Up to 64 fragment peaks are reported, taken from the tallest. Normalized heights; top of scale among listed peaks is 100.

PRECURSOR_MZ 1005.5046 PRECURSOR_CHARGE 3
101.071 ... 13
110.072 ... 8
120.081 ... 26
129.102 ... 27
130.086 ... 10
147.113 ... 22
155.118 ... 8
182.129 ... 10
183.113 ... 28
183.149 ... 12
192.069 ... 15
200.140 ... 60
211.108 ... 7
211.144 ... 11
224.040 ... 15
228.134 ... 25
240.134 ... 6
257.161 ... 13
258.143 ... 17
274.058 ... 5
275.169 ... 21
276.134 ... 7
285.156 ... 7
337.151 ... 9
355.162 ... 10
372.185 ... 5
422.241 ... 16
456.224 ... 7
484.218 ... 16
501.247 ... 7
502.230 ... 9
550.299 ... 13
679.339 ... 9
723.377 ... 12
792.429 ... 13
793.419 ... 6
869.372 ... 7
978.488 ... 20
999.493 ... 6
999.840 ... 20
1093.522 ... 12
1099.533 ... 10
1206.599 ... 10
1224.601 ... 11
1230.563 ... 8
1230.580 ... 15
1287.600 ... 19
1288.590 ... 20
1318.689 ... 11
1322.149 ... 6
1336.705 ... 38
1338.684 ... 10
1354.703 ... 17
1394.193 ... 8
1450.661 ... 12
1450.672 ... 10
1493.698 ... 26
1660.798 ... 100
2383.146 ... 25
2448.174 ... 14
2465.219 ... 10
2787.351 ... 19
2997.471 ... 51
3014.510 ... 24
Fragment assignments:
101.071 → a1
110.072 → Imm-H
120.081 → Imm-F
129.102 → y1-H2O
130.086 → y1-NH3
147.113 → y1
183.149 → internal LP-CO
200.140 → a2
211.108 → b2-NH3
211.144 → internal LP
228.134 → b2
257.161 → a3
258.143 → y2-NH3
275.169 → y2
276.134 → internal QF
285.156 → b3
355.162 → b4-NH3
372.185 → b4
422.241 → y3
501.247 → b5-H2O
502.230 → b5-NH3
550.299 → y4
679.339 → y5
792.429 → y6
978.488 → y8
999.493 → prec-H2O³⁺
999.840 → prec-NH3³⁺
1093.522 → y9
1099.533 → y19²⁺
1224.601 → b12-NH3
1230.580 → y10
1287.600 → y11
1322.149 → y23²⁺
1336.705 → b13-H2O
1354.703 → b13
1394.193 → y25²⁺
1450.661 → y12
1660.798 → y14
2383.146 → y21
2448.174 → b23-NH3
2465.219 → b23
2787.351 → y25
3014.510 → prec
Sequence: QVGSFLGKGEHTLPIYGHDADIEQFQK - high
Formula: C136H204N36O42
Calculated monoisotopic mass: 3013.4934 Da
Precursor error: -0.5 ppm
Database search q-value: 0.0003
Protein's organism: Bacillus subtilis
Observed mass: 3013.492 Da
Stretches of unproven order: Q1-V2, F5-L6, G7-K8, G9-L13, P14-I15, A20-D21

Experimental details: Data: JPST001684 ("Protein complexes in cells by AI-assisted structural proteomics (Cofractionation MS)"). Sample from Bacillus subtilis subsp. subtilis str. 168. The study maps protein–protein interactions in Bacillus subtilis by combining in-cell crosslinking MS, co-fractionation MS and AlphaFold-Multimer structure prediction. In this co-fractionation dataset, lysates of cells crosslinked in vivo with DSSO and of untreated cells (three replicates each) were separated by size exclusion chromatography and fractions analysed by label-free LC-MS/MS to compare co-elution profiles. Conditions of this sample: strain: 168. Proteins were subjected to digestion with trypsin. Spectra were acquired on Q Exactive.